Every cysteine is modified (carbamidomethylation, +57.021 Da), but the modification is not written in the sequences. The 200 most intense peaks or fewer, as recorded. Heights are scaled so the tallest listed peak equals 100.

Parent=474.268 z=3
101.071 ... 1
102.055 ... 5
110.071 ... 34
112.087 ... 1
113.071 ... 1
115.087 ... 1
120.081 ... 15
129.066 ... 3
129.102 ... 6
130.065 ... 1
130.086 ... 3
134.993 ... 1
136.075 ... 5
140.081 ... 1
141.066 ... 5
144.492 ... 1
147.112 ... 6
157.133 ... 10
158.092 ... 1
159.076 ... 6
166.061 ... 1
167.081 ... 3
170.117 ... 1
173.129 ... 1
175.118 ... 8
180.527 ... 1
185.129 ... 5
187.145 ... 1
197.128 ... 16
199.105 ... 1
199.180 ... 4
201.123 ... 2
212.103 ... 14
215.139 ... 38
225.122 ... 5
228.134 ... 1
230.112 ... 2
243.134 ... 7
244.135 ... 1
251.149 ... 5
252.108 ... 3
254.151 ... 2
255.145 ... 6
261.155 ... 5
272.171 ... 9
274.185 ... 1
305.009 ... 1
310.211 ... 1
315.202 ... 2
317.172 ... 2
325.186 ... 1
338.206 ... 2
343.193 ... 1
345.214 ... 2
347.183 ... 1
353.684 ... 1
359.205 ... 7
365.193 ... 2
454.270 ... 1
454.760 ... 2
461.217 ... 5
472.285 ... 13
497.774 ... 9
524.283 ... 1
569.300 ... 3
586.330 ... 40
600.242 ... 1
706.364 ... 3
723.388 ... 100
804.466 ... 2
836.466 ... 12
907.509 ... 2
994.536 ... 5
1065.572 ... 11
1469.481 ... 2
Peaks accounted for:
102.055: a1
110.071: imm. H
112.087: imm. R-NH3
141.066: int AS-H2O
157.133: int IA-CO
158.092: y1-NH3
159.076: int AS
173.129: int LS-CO
175.118: y1
185.129: int IA
201.123: int LS
212.103: int ASA-H2O
215.139: a2
225.122: b2-H2O
228.134: y4-NH3 2+
230.112: int ASA
243.134: b2
244.135: b2 13C
251.149: int IH
252.108: int HN
255.145: y2-NH3
272.171: y2
338.206: b3-H2O
353.684: y6-NH3 2+
359.205: y3
365.193: int IHN
454.270: y4-H2O
472.285: y4
497.774: y9 2+
524.283: y10-H2O 2+
569.300: y5-NH3
586.330: y5
706.364: y6-NH3
723.388: y6
836.466: y7
907.509: y8
994.536: y9
1065.572: y10
Plausible peptides:
* ELIASAIHNLSPR	confident
Elemental formula: C62H105N19O19 | Share of listed intensity explained: 79% | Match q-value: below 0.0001 | Source protein: Transcriptional regulator (HMPREF9195_01957, A0AA87NPB9) | Location: 178-190 | Precursor neutral mass: 1419.782 Da

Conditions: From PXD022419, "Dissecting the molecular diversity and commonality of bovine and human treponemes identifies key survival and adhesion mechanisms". Sample conditions: material: cell pellet. The proteins were cleaved with trypsin. What were the spectra measured on? Q Exactive.